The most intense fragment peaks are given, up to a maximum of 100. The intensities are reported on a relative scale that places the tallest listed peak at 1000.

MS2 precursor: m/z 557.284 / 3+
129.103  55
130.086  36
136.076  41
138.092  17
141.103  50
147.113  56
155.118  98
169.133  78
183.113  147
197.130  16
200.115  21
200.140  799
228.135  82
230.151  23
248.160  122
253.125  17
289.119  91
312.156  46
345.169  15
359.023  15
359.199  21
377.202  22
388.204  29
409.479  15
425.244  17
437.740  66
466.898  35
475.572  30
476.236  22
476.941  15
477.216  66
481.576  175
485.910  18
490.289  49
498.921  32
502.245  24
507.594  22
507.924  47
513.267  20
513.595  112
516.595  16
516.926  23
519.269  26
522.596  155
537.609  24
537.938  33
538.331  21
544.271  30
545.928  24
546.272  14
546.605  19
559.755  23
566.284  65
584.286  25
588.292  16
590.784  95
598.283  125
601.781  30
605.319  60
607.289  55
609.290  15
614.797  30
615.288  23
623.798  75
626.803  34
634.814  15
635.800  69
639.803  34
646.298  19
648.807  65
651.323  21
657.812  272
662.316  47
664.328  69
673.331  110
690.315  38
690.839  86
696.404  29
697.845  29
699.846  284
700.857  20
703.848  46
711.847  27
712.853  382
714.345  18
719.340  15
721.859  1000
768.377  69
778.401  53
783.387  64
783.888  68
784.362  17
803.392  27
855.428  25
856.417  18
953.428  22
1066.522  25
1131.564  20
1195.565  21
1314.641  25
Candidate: none found
Observed mass: 1668.830 Da

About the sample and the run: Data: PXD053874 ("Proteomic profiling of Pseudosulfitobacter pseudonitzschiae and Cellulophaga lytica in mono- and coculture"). Species in the dataset: Cellulophaga lytica and Pseudosulfitobacter pseudonitzschiae. Sample details: material: cells from agar colonies; medium: RMAR agar (1.2% agar). Proteins were digested with trypsin. The peptide ions were fragmented by HCD; the mass spectrometer was Orbitrap Exploris 480.